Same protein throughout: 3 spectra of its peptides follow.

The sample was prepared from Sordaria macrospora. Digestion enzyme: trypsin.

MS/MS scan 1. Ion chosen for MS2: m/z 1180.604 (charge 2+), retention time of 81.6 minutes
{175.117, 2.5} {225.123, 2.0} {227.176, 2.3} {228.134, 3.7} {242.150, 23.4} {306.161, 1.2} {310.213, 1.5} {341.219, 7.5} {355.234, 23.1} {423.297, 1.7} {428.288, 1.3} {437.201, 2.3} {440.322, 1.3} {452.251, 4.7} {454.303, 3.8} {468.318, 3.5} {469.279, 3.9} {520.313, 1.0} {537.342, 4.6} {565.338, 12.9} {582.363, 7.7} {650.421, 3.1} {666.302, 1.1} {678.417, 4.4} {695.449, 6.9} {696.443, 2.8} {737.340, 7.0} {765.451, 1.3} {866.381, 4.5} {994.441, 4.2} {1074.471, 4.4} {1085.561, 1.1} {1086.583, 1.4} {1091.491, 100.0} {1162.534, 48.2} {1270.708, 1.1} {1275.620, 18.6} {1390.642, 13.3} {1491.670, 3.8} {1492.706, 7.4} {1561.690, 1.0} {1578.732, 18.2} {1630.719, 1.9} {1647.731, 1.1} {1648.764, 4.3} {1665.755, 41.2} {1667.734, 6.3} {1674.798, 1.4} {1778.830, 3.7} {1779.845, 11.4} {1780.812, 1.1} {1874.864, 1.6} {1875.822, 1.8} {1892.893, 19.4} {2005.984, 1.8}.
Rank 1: LQLLNISSTDIAPGAEATQMMR
Confidence in the match: 0.99
Identified fragments:
{175.117, 2.5}(y1) {225.123, 2.0}(b2-NH3) {227.176, 2.3}(internal LL) {228.134, 3.7}(internal LN) {242.150, 23.4}(b2) {306.161, 1.2}(y2) {310.213, 1.5}(none) {341.219, 7.5}(internal LLN) {355.234, 23.1}(b3) {423.297, 1.7}(none) {428.288, 1.3}(none) {437.201, 2.3}(y3) {440.322, 1.3}(a4) {452.251, 4.7}(none) {454.303, 3.8}(internal LLNI) {468.318, 3.5}(b4) {469.279, 3.9}(internal QLLN) {520.313, 1.0}(none) {537.342, 4.6}(none) {565.338, 12.9}(b5-NH3) {582.363, 7.7}(b5) {650.421, 3.1}(none) {666.302, 1.1}(y5) {678.417, 4.4}(b6-NH3) {695.449, 6.9}(b6) {696.443, 2.8}(none) {737.340, 7.0}(y6) {765.451, 1.3}(b7-NH3) {866.381, 4.5}(y7) {994.441, 4.2}(y9) {1074.471, 4.4}(y10-NH3) {1085.561, 1.1}(none) {1086.583, 1.4}(none) {1091.491, 100.0}(y10) {1162.534, 48.2}(y11) {1270.708, 1.1}(none) {1275.620, 18.6}(y12) {1390.642, 13.3}(y13) {1491.670, 3.8}(y14) {1492.706, 7.4}(none) {1561.690, 1.0}(y15-NH3) {1578.732, 18.2}(y15) {1630.719, 1.9}(none) {1647.731, 1.1}(y16-H2O) {1648.764, 4.3}(none) {1665.755, 41.2}(y16) {1667.734, 6.3}(none) {1674.798, 1.4}(none) {1778.830, 3.7}(y17) {1779.845, 11.4}(none) {1780.812, 1.1}(none) {1874.864, 1.6}(y18-H2O) {1875.822, 1.8}(y18-NH3) {1892.893, 19.4}(y18) {2005.984, 1.8}(y19).

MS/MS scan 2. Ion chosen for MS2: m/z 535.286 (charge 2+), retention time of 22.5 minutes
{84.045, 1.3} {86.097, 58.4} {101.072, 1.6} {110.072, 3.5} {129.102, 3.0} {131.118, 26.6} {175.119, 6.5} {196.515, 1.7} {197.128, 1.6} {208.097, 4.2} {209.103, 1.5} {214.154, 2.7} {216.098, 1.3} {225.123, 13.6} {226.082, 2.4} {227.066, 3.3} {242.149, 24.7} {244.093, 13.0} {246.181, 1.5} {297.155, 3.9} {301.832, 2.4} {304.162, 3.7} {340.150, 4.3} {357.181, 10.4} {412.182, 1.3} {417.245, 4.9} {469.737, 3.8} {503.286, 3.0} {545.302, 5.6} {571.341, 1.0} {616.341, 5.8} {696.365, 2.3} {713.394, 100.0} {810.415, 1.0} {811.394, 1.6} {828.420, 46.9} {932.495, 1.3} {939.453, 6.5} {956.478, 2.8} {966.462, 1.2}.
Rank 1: LQDPAQIER
Confidence in the match: 0.99
Identified fragments:
{84.045, 1.3}(imm(E-H2O)) {86.097, 58.4}(imm(L/I)) {101.072, 1.6}(imm(Q)) {110.072, 3.5}(none) {129.102, 3.0}(none) {131.118, 26.6}(none) {175.119, 6.5}(y1) {196.515, 1.7}(none) {197.128, 1.6}(none) {208.097, 4.2}(none) {209.103, 1.5}(none) {214.154, 2.7}(a2) {216.098, 1.3}(internal QD-CO) {225.123, 13.6}(b2-NH3) {226.082, 2.4}(none) {227.066, 3.3}(none) {242.149, 24.7}(b2) {244.093, 13.0}(internal QD) {246.181, 1.5}(none) {297.155, 3.9}(internal PAQ) {301.832, 2.4}(none) {304.162, 3.7}(y2) {340.150, 4.3}(b3-NH3) {357.181, 10.4}(none) {412.182, 1.3}(internal QDPA) {417.245, 4.9}(y3) {469.737, 3.8}(y8-H2O(2+)) {503.286, 3.0}(none) {545.302, 5.6}(y4) {571.341, 1.0}(none) {616.341, 5.8}(y5) {696.365, 2.3}(y6-NH3) {713.394, 100.0}(y6) {810.415, 1.0}(y7-H2O) {811.394, 1.6}(y7-NH3) {828.420, 46.9}(y7) {932.495, 1.3}(none) {939.453, 6.5}(y8-NH3) {956.478, 2.8}(y8) {966.462, 1.2}(none).

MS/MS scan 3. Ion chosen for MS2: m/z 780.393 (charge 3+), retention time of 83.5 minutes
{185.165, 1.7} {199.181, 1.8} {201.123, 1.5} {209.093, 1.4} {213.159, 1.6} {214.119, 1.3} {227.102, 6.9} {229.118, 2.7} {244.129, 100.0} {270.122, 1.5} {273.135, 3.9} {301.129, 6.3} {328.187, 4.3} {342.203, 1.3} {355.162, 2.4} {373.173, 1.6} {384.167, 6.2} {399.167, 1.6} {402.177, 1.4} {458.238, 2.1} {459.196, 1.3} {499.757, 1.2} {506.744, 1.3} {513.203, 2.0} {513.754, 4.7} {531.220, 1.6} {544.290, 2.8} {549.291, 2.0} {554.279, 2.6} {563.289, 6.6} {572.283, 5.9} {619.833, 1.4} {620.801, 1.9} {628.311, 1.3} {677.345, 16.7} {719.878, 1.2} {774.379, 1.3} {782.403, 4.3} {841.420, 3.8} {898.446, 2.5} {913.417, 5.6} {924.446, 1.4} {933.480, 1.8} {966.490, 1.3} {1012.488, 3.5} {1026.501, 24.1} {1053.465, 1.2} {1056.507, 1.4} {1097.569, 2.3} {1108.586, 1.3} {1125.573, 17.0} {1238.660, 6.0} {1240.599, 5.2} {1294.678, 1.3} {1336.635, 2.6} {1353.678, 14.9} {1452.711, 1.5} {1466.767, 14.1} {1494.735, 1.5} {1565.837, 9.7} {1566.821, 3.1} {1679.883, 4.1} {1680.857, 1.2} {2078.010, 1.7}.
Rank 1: IGYTHPTAGQVLDLVNWTEPQ
Confidence in the match: 0.99
Identified fragments:
{185.165, 1.7}(internal VL-CO) {199.181, 1.8}(none) {201.123, 1.5}(internal LD-CO) {209.093, 1.4}(none) {213.159, 1.6}(internal VL) {214.119, 1.3}(internal VN) {227.102, 6.9}(y2-NH3) {229.118, 2.7}(internal LD) {244.129, 100.0}(y2) {270.122, 1.5}(none) {273.135, 3.9}(internal NW-CO) {301.129, 6.3}(internal NW) {328.187, 4.3}(internal VLD) {342.203, 1.3}(internal LDL) {355.162, 2.4}(y3-H2O) {373.173, 1.6}(y3) {384.167, 6.2}(internal YTH-H2O) {399.167, 1.6}(none) {402.177, 1.4}(internal YTH) {458.238, 2.1}(none) {459.196, 1.3}(internal GYTH) {499.757, 1.2}(none) {506.744, 1.3}(none) {513.203, 2.0}(none) {513.754, 4.7}(b10(2+)) {531.220, 1.6}(internal NWTE) {544.290, 2.8}(a5) {549.291, 2.0}(none) {554.279, 2.6}(b5-H2O) {563.289, 6.6}(b11(2+)) {572.283, 5.9}(b5) {619.833, 1.4}(b12(2+)) {620.801, 1.9}(none) {628.311, 1.3}(none) {677.345, 16.7}(b13(2+)) {719.878, 1.2}(none) {774.379, 1.3}(none) {782.403, 4.3}(none) {841.420, 3.8}(b8) {898.446, 2.5}(b9) {913.417, 5.6}(none) {924.446, 1.4}(none) {933.480, 1.8}(b17(2+)) {966.490, 1.3}(none) {1012.488, 3.5}(none) {1026.501, 24.1}(b10) {1053.465, 1.2}(none) {1056.507, 1.4}(none) {1097.569, 2.3}(a11) {1108.586, 1.3}(none) {1125.573, 17.0}(b11) {1238.660, 6.0}(b12) {1240.599, 5.2}(none) {1294.678, 1.3}(none) {1336.635, 2.6}(none) {1353.678, 14.9}(b13) {1452.711, 1.5}(none) {1466.767, 14.1}(b14) {1494.735, 1.5}(none) {1565.837, 9.7}(b15) {1566.821, 3.1}(none) {1679.883, 4.1}(b16) {1680.857, 1.2}(none) {2078.010, 1.7}(none).

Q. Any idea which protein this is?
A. AP-1 complex subunit gamma (SMACR_04465, A0A8S8ZWY4).

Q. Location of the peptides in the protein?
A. LQDPAQIER (544-552), LQLLNISSTDIAPGAEATQMMR (786-807), IGYTHPTAGQVLDLVNWTEPQ (821-841).

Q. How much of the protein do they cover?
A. 52 of 841 residues (6%).